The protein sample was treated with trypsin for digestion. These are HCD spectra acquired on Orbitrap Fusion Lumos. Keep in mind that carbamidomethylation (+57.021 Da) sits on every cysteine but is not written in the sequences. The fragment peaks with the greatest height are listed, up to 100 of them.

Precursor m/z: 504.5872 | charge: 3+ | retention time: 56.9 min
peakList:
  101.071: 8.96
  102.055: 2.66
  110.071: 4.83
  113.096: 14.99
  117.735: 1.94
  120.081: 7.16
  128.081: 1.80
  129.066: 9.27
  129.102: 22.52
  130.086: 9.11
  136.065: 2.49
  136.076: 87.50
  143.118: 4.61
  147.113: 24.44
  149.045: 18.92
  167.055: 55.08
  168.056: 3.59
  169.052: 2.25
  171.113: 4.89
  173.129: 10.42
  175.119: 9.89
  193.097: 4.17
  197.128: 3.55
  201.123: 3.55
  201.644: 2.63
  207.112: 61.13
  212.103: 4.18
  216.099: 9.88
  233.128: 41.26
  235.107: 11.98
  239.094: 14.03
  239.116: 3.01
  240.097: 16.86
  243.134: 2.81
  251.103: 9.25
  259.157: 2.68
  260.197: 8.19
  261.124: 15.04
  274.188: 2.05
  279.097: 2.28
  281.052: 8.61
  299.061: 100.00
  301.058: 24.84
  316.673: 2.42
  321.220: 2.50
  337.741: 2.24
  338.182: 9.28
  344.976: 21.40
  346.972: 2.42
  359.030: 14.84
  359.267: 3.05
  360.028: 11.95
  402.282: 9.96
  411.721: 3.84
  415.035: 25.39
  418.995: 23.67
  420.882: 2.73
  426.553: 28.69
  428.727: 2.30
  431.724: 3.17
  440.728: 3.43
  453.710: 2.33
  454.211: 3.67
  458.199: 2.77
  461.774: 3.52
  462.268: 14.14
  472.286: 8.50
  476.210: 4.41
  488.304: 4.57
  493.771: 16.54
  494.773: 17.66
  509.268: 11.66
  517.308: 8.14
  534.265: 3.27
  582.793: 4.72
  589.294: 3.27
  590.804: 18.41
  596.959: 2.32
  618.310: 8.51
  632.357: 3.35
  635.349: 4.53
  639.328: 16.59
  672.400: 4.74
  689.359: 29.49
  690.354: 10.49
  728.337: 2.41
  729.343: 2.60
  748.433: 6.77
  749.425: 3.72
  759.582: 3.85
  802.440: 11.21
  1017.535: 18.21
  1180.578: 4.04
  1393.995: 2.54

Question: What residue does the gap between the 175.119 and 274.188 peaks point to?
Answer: The distance between the peaks is 99.069, which fits the residue mass of valine (V), 99.068.

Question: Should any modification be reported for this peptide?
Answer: None.

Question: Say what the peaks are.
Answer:
175.119,y1
274.188,y2
402.282,y3
201.644,y3++
517.308,y4
259.157,y4++
316.673,y5++
689.359,y6
802.440,y7
1017.535,y9
509.268,y9++
1180.578,y10
590.804,y10++
639.328,y11++
426.553,y11+++
235.107,b2
207.112,a2
476.210,internal PYSQ
589.294,internal PYSQI
101.071,imm(Q)
136.076,imm(Y)

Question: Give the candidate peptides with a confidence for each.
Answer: AYPYSQIGDDKVR [99%]